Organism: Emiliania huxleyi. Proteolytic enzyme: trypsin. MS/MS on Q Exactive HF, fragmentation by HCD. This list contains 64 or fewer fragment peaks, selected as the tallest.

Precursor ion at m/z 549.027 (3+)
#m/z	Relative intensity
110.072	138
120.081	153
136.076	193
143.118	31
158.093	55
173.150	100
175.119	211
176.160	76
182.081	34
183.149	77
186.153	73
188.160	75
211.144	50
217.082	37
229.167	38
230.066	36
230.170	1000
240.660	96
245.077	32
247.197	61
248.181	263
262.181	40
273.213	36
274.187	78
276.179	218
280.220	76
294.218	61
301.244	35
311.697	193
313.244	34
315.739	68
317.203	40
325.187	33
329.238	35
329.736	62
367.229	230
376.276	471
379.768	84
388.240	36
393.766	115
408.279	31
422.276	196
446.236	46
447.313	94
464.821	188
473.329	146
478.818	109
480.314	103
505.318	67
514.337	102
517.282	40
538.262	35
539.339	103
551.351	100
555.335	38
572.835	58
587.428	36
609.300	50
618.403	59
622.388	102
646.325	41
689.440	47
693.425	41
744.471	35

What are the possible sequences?
#1 [TMT6plex]-K[TMT6plex]AQGLALEK[TMT6plex] 0.99

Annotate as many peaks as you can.
mz,ion
230.170,whole tag
376.276,y1
422.276,b4(2+)
393.766,b3(2+)
478.818,b5(2+)
514.337,b6(2+)
505.318,y2
329.736,b2(2+)
294.218,b1(2+)
618.403,y3
689.440,y4
587.428,b1

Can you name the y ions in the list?
y1, y2, y3 and y4.